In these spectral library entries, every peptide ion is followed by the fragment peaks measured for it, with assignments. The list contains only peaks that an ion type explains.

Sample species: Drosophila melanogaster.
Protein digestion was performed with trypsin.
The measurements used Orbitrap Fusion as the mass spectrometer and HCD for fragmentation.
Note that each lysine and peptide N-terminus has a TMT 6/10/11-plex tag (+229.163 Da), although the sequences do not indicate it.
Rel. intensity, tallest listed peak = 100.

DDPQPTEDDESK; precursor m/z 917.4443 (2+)
226.118=5.5% internal-PQ
230.170=36.5% whole tag
345.196=21.0% b1
376.275=11.1% y1
432.228=1.1% a2
442.213=3.1% b2-H2O
443.177=1.4% internal-PTED
460.223=100.0% b2
463.307=14.4% y2
557.276=3.5% b3
558.203=3.2% internal-PTEDD
574.340=2.3% y3-H2O
592.349=15.7% y3
657.340=14.8% a4
685.335=19.6% b4
707.376=16.4% y4
822.404=7.6% y5
883.434=1.4% b6
908.935=2.7% parent-NH3^2
951.446=3.9% y6
1012.482=1.3% b7
1052.492=1.3% y7
1127.499=3.1% b8
1131.534=2.5% y8-H2O
1132.538=3.3% y8-H2O M+1
1149.546=25.9% y8
1242.528=3.3% b9
1243.535=4.4% b9 M+1
1260.578=4.7% y9-NH3
1374.657=14.9% y10
1375.660=15.7% y10 M+1
1489.677=1.0% y11
Est. probability: 99%

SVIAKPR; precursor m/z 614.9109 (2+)
175.119=8.8% y1
230.170=78.8% whole tag
255.145=5.1% y2-NH3
272.172=14.5% y2
289.207=10.3% a1
317.202=28.2% b1
388.276=11.3% a2
416.270=24.4% b2
479.328=23.0% b5^2
501.360=3.9% a3
529.355=17.9% b3
542.386=3.4% internal-IAK
600.390=13.2% b4
605.906=12.8% parent-H2O^2
606.398=100.0% parent-NH3^2
612.403=4.7% y3-NH3
629.429=5.8% y3
683.440=7.5% y4-NH3
700.466=17.6% y4
796.525=5.5% y5-NH3
813.551=23.3% y5
895.593=4.0% y6-NH3
912.619=20.5% y6
957.650=7.8% b5
Est. probability: 99%

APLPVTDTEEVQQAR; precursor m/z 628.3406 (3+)
158.093=1.8% y1-NH3
169.134=5.5% internal-PV-CO
175.119=8.1% y1
189.087=2.3% internal-TD-CO
197.129=3.0% internal-PV
199.071=2.3% internal-TD-H2O
201.123=1.4% internal-VT
203.103=2.1% internal-TE-CO
213.087=1.4% internal-TE-H2O
217.082=5.2% internal-TD
228.134=1.4% internal-VQ
229.130=1.8% y2-NH3
230.170=6.6% whole tag
231.098=3.1% internal-TE
246.156=4.8% y2
257.124=1.6% internal-QQ
259.092=2.0% internal-EE
273.212=2.9% a1
280.166=3.7% internal-PVT-H2O
298.176=2.6% internal-PVT
300.119=6.0% internal-TDT-H2O
301.207=17.2% b1
318.129=1.6% internal-TDT
357.188=2.4% y3-NH3
360.140=2.1% internal-TEE
374.215=7.0% y3
398.260=7.5% b2
413.203=3.4% internal-PVTD
483.349=13.9% a3
484.263=1.5% y4-H2O
485.247=3.4% y4-NH3
502.273=14.5% y4
511.344=100.0% b3
601.342=17.1% y5
608.397=2.1% b4
679.471=9.2% a5
707.466=22.1% b5
712.374=2.3% y6-H2O
730.385=20.5% y6
808.514=3.4% b6
841.417=2.5% y7-H2O
859.428=12.9% y7
923.541=5.1% b7
960.475=11.8% y8
1057.492=2.2% y9-H2O
1075.502=8.4% y9
1158.539=3.6% y10-H2O
1176.550=9.7% y10
Est. probability: 99%

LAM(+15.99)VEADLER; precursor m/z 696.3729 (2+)
158.092=5.5% y1-NH3
175.119=39.7% y1
230.170=76.7% whole tag
315.259=18.6% a1
343.254=21.8% b1
386.296=3.6% a2
414.291=12.8% b2
417.245=34.9% y3
497.328=8.2% b3-CH4SO
561.326=4.5% b3
596.396=6.7% b4-CH4SO
603.309=10.0% y5
664.374=100.0% parent-CH4SO^2
725.439=10.5% b5-CH4SO
732.352=4.0% y6
796.475=3.6% b6-CH4SO
831.421=6.4% y7
911.503=27.0% b7-CH4SO
914.458=8.7% y8-CH4SO
975.502=5.4% b7
985.495=17.1% y9-CH4SO
1024.588=3.5% b8-CH4SO
1049.493=5.2% y9
Est. probability: 99%